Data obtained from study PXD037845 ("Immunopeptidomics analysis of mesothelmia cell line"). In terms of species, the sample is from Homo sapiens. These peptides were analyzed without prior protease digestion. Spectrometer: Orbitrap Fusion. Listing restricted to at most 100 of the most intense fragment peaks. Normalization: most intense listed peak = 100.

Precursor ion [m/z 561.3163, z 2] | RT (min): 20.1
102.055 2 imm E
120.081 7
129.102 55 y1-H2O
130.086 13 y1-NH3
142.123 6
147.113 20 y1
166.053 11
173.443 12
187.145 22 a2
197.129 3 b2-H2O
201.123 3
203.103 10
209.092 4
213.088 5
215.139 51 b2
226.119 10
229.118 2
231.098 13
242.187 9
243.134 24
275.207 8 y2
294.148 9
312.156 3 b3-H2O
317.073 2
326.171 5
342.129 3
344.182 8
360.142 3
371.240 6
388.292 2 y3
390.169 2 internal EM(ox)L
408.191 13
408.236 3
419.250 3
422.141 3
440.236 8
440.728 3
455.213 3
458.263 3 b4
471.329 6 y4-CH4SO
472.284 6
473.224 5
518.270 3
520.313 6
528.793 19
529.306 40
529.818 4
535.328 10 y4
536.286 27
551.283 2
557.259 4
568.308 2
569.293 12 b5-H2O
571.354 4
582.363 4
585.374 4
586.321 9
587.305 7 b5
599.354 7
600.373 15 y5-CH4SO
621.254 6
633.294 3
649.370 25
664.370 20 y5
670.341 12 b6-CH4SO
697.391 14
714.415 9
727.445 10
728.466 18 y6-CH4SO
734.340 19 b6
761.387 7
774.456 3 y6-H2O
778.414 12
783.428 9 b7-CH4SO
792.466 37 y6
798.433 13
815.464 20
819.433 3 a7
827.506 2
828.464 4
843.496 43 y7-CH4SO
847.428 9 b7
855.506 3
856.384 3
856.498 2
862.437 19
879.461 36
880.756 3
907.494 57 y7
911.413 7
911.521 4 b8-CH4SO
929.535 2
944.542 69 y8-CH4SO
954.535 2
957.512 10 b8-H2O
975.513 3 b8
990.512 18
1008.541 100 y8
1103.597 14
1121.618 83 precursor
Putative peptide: ITDKEM(ox)LKK
Estimated confidence: 0.99
Modifications: oxidation on M6; Calculated monoisotopic mass: 1120.6162 Da; Error: +1.6 ppm; Matched intensity: 56%; Protein: Ankyrin repeat domain-containing protein 17 (ANKRD17, O75179); Position in protein: 1425-1433; Species: Homo sapiens; Precursor neutral mass: 1120.618 Da; Order not shown by the fragments: none